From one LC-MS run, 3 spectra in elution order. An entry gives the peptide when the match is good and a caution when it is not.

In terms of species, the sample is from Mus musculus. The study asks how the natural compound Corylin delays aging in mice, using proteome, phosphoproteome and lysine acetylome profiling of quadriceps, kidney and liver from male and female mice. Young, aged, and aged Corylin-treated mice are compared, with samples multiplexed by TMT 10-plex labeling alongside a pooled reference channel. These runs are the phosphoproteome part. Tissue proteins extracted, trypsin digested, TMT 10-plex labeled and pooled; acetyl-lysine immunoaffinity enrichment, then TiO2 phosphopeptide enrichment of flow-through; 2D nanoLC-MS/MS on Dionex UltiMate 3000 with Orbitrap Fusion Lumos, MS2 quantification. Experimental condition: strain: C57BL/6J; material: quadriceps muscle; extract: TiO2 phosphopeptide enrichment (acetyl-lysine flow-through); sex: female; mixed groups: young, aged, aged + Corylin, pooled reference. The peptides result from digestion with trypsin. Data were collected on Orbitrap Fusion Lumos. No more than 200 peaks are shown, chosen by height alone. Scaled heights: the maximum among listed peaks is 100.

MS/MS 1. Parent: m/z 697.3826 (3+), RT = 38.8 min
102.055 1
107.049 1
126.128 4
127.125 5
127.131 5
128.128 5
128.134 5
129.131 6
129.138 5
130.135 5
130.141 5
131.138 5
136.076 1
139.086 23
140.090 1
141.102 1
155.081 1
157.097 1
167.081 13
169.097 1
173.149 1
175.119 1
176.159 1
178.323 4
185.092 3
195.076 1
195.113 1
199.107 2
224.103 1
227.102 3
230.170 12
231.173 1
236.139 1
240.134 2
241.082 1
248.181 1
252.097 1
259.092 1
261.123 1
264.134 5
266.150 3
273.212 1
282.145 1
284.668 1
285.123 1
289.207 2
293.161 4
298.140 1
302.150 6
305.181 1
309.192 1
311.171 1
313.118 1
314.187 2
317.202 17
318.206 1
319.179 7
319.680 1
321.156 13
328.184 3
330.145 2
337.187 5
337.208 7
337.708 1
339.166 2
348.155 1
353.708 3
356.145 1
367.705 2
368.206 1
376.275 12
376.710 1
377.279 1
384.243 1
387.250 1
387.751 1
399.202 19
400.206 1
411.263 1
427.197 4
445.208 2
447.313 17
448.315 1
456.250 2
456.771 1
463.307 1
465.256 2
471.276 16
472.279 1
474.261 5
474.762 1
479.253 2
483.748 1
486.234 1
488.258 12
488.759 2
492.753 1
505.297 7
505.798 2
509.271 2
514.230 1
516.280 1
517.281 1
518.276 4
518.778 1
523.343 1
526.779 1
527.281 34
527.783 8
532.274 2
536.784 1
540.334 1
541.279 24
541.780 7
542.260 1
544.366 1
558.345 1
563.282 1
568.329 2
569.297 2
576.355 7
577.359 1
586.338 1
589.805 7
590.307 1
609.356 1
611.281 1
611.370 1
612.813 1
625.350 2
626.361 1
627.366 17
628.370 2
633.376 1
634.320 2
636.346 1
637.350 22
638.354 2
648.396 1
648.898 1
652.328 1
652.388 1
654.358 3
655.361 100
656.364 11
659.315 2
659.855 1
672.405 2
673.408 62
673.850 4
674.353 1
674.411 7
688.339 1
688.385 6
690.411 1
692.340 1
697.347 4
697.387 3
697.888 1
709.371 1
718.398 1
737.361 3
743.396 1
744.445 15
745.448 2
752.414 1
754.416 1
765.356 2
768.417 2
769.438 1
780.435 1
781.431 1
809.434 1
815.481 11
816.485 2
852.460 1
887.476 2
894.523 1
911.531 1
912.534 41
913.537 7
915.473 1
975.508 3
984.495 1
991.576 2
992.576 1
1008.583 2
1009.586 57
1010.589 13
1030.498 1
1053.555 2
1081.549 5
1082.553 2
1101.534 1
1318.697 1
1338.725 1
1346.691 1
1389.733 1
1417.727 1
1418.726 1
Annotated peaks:
  376.275 y1 +K[TMT6plex]
  447.313 y2 +A
  576.355 y3 +E
  673.408 y4 +P
  337.208 y4++
  744.445 y5 +A
  815.481 y6 +A
  912.534 y7 +P
  456.771 y7++
  1009.586 y8 +P
  505.297 y8++
  1338.725 y11 +YS[Dehydrated]P
  718.398 y12++ +P
  887.476 y16++
  317.202 b1 +[TMT6plex]-S
  471.276 b3 +PG
  568.329 b4 +P
  655.361 b5 +S
  752.414 b6 +P
  915.473 b7 +Y
  984.495 b8 +S[Dehydrated]
  1081.549 b9 +P
  1346.691 b12 +PPA
  1417.727 b13 +A
  558.345 y3-H2O
  894.523 y7-H2O
  991.576 y8-H2O
  637.350 b5-H2O
  289.207 a1
  540.334 a4
  627.366 a5
  1053.555 a9
  1318.697 a12
  1389.733 a13
  139.086 int(S[Dehydrated]P-CO)
  141.102 int(PA-CO)
  155.081 int(PG)
  157.097 int(PS-CO)
  167.081 int(S[Dehydrated]P)
  169.097 int(PA)
  185.092 int(PS)
  195.113 int(PP)
  199.107 int(PE-CO)
  227.102 int(PE)
  240.134 int(PAA)
  261.123 int(PY)
  264.134 int(S[Dehydrated]PP)
  266.150 int(PPA)
  282.145 int(PSP)
  298.140 int(APE)
  330.145 int(PYS[Dehydrated])
  337.187 int(PPAA)
  339.166 int(PGPS)
  348.155 int(SPY)
  427.197 int(PYS[Dehydrated]P)
  445.208 int(PSPY)
  514.230 int(PSPYS[Dehydrated])
  563.282 int(PPAAPE)
  611.281 int(PSPYS[Dehydrated]P)
  102.055 imm. E
  136.076 imm. Y
  230.170 whole tag
  126.128 reporter ion
  127.125 reporter ion
  127.131 reporter ion
  128.128 reporter ion
  128.134 reporter ion
  129.131 reporter ion
  129.138 reporter ion
  130.135 reporter ion
  130.141 reporter ion
  131.138 reporter ion
  140.090 int(S[Dehydrated]P-CO) isotope
  231.173 whole tag isotope
  318.206 b1 isotope
  337.708 y4++ isotope
  377.279 y1 isotope
  448.315 y2 isotope
  472.279 b3 isotope
  505.798 y8++ isotope
  577.359 y3 isotope
  628.370 a5 isotope
  638.354 b5-H2O isotope
  656.364 b5 isotope
  674.411 y4 isotope
  745.448 y5 isotope
  816.485 y6 isotope
  913.537 y7 isotope
  992.576 y8-H2O isotope
  1010.589 y8 isotope
  1082.553 b9 isotope
  1418.726 b13 isotope
Sequences that fit:
* [TMT6plex]-SPGPSPYS[Dehydrated]PPPAAPEAK[TMT6plex] - 0.85
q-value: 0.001
Protein match: Proline-rich protein 33 (Prr33, Q8C494)
Neutral mass: 2089.126 Da

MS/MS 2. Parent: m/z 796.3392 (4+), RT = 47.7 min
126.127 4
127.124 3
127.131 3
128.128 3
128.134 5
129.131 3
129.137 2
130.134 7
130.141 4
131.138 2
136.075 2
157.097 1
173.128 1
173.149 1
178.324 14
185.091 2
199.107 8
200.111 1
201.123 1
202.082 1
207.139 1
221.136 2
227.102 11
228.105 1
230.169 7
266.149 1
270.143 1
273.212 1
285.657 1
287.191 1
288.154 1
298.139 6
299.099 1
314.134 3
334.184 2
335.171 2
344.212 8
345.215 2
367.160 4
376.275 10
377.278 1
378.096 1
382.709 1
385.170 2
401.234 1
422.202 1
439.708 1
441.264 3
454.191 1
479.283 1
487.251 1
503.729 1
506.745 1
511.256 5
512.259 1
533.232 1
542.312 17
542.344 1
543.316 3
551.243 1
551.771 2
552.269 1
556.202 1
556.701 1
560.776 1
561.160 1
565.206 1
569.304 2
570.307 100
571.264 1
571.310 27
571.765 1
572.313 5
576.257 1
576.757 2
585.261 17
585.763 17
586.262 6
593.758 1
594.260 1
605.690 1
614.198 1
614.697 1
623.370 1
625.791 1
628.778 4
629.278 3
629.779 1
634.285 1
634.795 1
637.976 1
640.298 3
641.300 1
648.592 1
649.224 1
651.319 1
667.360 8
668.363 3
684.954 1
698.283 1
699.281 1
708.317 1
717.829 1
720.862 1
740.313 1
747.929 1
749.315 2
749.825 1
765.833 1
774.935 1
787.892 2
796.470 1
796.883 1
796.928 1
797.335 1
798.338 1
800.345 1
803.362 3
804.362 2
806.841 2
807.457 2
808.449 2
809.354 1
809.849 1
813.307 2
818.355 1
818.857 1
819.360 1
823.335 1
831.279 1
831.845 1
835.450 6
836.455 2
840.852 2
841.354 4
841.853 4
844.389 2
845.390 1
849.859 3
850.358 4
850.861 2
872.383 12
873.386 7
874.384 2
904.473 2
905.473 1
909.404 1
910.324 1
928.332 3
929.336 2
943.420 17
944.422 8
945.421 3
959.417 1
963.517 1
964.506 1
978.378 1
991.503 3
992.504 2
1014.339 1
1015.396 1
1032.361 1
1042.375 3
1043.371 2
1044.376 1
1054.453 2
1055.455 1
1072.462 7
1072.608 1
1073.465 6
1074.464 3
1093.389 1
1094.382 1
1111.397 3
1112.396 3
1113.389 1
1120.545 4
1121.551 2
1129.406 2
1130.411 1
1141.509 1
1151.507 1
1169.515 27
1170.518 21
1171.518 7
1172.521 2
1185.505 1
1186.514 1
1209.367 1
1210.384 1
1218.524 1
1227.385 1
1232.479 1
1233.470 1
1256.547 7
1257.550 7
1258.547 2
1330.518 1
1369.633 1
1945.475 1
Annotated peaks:
  376.275 y1 +K[TMT6plex]
  287.191 b1 +[TMT6plex]-G
  344.212 b2 +G
  441.264 b3 +P
  570.307 b4 +E
  667.360 b5 +P
  835.450 b7 +PA
  800.345 y4-NH3
  904.473 b8-H2O
  991.503 b9-H2O
  1120.545 b10-H2O
  542.312 a4
  807.457 a7
  266.149 int(PPA)
  270.143 int(SLS-H2O)
  288.154 int(SLS)
  298.139 int(PEA)
  314.134 int(SPE)
  378.096 int(M[Oxidation]DD)
  385.170 int(SPEA)
  136.075 imm. Y
  230.169 whole tag
  126.127 reporter ion
  127.124 reporter ion
  127.131 reporter ion
  128.128 reporter ion
  128.134 reporter ion
  129.131 reporter ion
  129.137 reporter ion
  130.134 reporter ion
  130.141 reporter ion
  131.138 reporter ion
  345.215 b2 isotope
  377.278 y1 isotope
  543.316 a4 isotope
  571.310 b4 isotope
  572.313 b4 2nd isotope
  668.363 b5 isotope
  836.455 b7 isotope
  905.473 b8-H2O isotope
  992.504 b9-H2O isotope
  1121.551 b10-H2O isotope
Sequences that fit:
* [TMT6plex]-GGPEPPASSEM[Oxidation]DDN[Deamidated]SLSPEAC[Methylthio]YEC[Methylthio]K[TMT6plex] picked at isotope +2 - 0.60
* [TMT6plex]-GGPEPPASSEM[Oxidation]DDNSLSPEAC[Methylthio]YEC[Methylthio]K[TMT6plex] picked at isotope +3 - 0.30
Protein match: Fibrillin-1 (Fbn1, Q61554)
Neutral mass: 3181.328 Da (M+2 peak)

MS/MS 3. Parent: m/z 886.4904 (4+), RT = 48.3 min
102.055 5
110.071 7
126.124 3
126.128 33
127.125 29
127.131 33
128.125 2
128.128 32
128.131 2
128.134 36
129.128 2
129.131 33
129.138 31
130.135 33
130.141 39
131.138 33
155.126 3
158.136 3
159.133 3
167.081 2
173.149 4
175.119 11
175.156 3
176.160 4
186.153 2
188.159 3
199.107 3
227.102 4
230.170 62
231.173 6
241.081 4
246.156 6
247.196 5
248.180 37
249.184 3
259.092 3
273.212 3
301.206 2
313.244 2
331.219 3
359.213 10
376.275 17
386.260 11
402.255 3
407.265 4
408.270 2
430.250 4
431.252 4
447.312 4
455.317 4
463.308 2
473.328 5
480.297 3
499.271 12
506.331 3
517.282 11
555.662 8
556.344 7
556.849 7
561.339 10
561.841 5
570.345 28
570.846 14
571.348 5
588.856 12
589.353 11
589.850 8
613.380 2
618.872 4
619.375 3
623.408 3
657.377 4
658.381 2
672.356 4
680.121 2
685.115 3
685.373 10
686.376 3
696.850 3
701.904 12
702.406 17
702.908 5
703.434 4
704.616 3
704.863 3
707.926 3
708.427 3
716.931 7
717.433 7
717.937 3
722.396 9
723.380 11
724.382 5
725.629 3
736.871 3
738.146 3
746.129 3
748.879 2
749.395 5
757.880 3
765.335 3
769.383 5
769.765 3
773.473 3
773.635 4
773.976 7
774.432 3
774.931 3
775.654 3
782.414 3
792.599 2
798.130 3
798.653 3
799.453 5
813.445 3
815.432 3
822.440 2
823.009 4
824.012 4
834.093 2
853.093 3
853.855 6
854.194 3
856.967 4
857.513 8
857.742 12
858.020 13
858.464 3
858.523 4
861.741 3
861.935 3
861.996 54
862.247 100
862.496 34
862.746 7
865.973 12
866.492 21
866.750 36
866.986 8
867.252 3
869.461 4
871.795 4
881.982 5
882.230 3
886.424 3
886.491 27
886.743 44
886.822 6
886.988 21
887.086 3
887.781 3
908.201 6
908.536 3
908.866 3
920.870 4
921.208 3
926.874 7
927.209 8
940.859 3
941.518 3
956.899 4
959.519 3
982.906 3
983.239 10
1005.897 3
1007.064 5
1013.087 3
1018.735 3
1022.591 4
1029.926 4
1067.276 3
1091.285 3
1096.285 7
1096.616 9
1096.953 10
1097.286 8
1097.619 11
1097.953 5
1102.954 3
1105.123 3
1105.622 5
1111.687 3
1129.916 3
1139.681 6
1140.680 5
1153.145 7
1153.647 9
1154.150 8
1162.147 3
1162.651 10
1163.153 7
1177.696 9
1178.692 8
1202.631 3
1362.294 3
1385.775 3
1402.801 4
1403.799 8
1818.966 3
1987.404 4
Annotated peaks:
  175.119 y1 +R
  246.156 y2 +A
  723.380 y7
  1177.696 y9 +PK[TMT6plex]
  1402.801 y11 +PQ
  701.904 y11++
  865.973 y15++
  359.213 b1 +[TMT6plex]-E
  430.250 b2 +A
  517.282 b3 +S
  685.373 b5 +PA
  1139.681 b7 +PK[TMT6plex]
  570.345 b7++
  618.872 b8++ +P
  716.931 b10++ +PV
  773.473 b11++ +L
  823.009 b12++ +V
  1385.775 y11-NH3
  856.967 y15-H2O++
  1153.145 y21-H3PO4++
  499.271 b3-H2O
  561.339 b7-H2O++
  707.926 b10-H2O++
  857.513 b13-H3PO4++
  331.219 a1
  402.255 a2
  657.377 a5
  1111.687 a7
  861.741 p-H3PO4++++
  881.982 p-NH3++++
  407.265 int(PPVL)
  506.331 int(PPVLV)
  623.408 int(PAPK[TMT6plex])
  102.055 imm. E
  230.170 whole tag
  126.124 reporter ion
  126.128 reporter ion
  127.125 reporter ion
  127.131 reporter ion
  128.125 reporter ion
  128.128 reporter ion
  128.131 reporter ion
  128.134 reporter ion
  129.128 reporter ion
  129.131 reporter ion
  129.138 reporter ion
  130.135 reporter ion
  130.141 reporter ion
  131.138 reporter ion
  231.173 whole tag isotope
  408.270 int(PPVL) isotope
  561.841 b7-H2O++ isotope
  570.846 b7++ isotope
  571.348 b7++ 2nd isotope
  619.375 b8++ isotope
  658.381 a5 isotope
  686.376 b5 isotope
  702.406 y11++ isotope
  702.908 y11++ 2nd isotope
  708.427 b10-H2O++ isotope
  717.433 b10++ isotope
  717.937 b10++ 2nd isotope
  724.382 y7 isotope
  773.976 b11++ isotope
  858.020 b13-H3PO4++ isotope
  858.523 b13-H3PO4++ 2nd isotope
  861.996 p-H3PO4++++ isotope
  862.247 p-H3PO4++++ 2nd isotope
  862.496 p-H3PO4++++ 3rd isotope
  882.230 p-NH3++++ isotope
  1140.680 b7 isotope
  1153.647 y21-H3PO4++ isotope
  1154.150 y21-H3PO4++ 2nd isotope
  1178.692 y9 isotope
  1403.799 y11 isotope
Sequences that fit:
* [TMT6plex]-EASPAPK[TMT6plex]PPVLVS[Phospho]PSGSPQPK[TMT6plex]PGPPQ[Deamidated]AR picked at isotope +1 - 0.55
* [TMT6plex]-EASPAPK[TMT6plex]PPVLVS[Phospho]PSGSPQ[Deamidated]PK[TMT6plex]PGPPQAR picked at isotope +1 - 0.35
Protein match: Junctional sarcoplasmic reticulum protein 1 (Jsrp1, Q3MI48)
Neutral mass: 3541.932 Da (M+1 peak)